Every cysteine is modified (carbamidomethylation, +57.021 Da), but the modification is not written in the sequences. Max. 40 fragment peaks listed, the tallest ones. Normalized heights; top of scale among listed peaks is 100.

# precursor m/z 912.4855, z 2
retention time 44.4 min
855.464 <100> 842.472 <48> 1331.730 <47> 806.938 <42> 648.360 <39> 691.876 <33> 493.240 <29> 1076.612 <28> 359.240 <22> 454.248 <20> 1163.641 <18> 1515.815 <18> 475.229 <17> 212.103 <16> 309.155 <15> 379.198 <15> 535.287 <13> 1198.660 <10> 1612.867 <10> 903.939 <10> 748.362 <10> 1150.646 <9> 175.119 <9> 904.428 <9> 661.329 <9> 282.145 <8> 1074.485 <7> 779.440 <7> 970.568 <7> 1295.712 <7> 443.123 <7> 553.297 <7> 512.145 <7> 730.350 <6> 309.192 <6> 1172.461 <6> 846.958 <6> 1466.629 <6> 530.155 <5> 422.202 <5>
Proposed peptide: GGPPPSPASPSIQYSILR (prob. 90%)
PTMs: none | Calculated monoisotopic mass: 1822.9577 Da | Precursor error: -0.7 ppm | Explained intensity: 60% | Protein match: Reticulon-1 (RTN1, Q16799) | Taxon: Homo sapiens | Observed mass: 1822.956 Da | Order not shown by the fragments: P5-S6, P7-A8, P10-I12, Q13-L17
Peak identities: 175.119 = y1, 779.440 = y6, 1076.612 = y9, 1163.641 = y10, 1331.730 = y12, 1515.815 = y14, 1612.867 = y15, 806.938 = y15²⁺, 855.464 = y16²⁺, 212.103 = b3, 309.155 = b4, 493.240 = b6, 661.329 = b8, 748.362 = b9, 846.958 = y16-NH3²⁺, 475.229 = b6-H2O, 730.350 = b9-H2O, 282.145 = internal PPS, 379.198 = internal PPPS, 553.297 = internal PASPSI

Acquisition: The biological material was derived from Homo sapiens. Peptide fragmentation: HCD.